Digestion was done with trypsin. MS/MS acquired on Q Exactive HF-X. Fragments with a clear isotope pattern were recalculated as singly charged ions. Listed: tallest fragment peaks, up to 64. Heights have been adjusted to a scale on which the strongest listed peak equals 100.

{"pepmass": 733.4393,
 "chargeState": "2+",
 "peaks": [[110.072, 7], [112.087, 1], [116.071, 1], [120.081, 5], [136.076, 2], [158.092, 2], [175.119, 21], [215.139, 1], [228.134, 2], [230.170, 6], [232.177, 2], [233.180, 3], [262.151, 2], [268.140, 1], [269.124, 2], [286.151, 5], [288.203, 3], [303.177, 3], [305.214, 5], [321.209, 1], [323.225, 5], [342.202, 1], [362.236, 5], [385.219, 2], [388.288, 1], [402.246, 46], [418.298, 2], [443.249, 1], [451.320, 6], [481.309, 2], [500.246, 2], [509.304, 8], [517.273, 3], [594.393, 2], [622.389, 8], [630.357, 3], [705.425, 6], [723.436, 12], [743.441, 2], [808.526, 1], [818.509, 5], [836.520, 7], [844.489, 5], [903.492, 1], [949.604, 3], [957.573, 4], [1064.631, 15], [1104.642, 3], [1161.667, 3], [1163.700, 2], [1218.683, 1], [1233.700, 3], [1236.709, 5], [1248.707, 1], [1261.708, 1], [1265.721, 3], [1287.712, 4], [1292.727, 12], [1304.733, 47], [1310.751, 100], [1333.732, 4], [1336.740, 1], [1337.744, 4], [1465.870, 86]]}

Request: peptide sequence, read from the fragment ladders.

In neutral form, the 2+ precursor at m/z 733.4393 has a mass of 1464.864 Da.

y ions in order from the C-terminus, measured from water plus a proton (19.018):
y1 175.119: +156.101 = R
y2 303.177: +128.058 = Q
y3 402.246: +99.069 = V
y4 517.273: +115.027 = D
y5 630.357: +113.084 = L/I
y6 743.441: +113.084 = L/I
y7 844.489: +101.048 = T
y8 957.573: +113.084 = L/I
y9 1104.642: +147.069 = F
Spacing between the final y ion and MH+: 361.23 = G with the terminal +304.21

b series from the N-terminal end, starting value H+ (1.007):
b1 362.236: +361.229 = G with the terminal +304.21
b2 509.304: +147.068 = F
b3 622.389: +113.085 = L/I
b4 723.436: +101.047 = T
b5 836.520: +113.084 = L/I
b6 949.604: +113.084 = L/I
b7 1064.631: +115.027 = D
b8 1163.700: +99.069 = V
From the last b ion to the whole peptide (MH+, less water): 284.16 = tentatively Q + R, order unknown

The peptide comes out as (tmtpro)-GFITILDVQR, calculated mass 1464.863 Da. Note that the steps do not separate L from I.

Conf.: confident, 99%
Interpreted peaks: 112.087 [imm R-17] | 120.081 [imm F] | 158.092 [y(1)-17] | 175.119 [y(1)] | 286.151 [y(2)-17] | 303.177 [y(2)] | 305.214 [cleaved tag] | 342.202 [int(ILD)] | 362.236 [b(1)] | 385.219 [y(3)-17] | 402.246 [y(3)] | 443.249 [int(TILD)] | 481.309 [a(2)] | 500.246 [y(4)-17] | 509.304 [b(2)] | 517.273 [y(4)] | 594.393 [a(3)] | 622.389 [b(3)] | 630.357 [y(5)] | 705.425 [b(4)-18] | 723.436 [b(4)] | 743.441 [y(6)] | 808.526 [a(5)] | 818.509 [b(5)-18] | 836.520 [b(5)] | 844.489 [y(7)] | 949.604 [b(6)] | 957.573 [y(8)] | 1064.631 [b(7)] | 1104.642 [y(9)] | 1163.700 [b(8)] | 1465.870 [parent]